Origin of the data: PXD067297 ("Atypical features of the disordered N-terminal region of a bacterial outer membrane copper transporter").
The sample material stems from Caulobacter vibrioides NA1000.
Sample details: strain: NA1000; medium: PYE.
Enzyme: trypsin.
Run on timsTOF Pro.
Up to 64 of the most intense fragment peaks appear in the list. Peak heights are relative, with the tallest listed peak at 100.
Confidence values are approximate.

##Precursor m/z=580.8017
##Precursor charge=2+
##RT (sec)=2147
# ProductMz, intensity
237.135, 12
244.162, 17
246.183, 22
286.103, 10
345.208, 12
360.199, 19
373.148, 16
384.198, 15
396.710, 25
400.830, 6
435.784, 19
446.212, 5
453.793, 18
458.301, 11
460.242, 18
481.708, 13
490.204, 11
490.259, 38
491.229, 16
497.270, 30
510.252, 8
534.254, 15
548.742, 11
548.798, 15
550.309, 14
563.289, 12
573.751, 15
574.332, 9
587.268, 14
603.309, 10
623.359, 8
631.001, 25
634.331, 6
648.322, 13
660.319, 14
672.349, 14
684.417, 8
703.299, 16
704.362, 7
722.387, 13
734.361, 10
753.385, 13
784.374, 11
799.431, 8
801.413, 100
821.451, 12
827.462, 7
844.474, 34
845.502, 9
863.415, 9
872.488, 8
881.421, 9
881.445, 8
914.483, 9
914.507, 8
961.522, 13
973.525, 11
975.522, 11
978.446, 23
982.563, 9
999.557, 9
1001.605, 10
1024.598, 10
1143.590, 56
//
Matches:
1) VM[Oxidation]LPTLGEER (prob. 0.90)
Elemental formula: C49H85N13O17S; Monoisotopic mass: 1159.5907 Da; Intensity explained: 16%; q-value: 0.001; From protein: Lysine--tRNA ligase (lysS, B8GXH3); Location: 200-209; Protein's organism: Caulobacter vibrioides; Precursor neutral mass: 1159.589 Da; Stretches of unproven order: V1-M2, L6-R10
Fragment assignments: b3+ (360.199) | y5+ (603.309) | y6+ (704.362) | y7-NH3+ (784.374) | y7+ (801.413) | y8+ (914.483)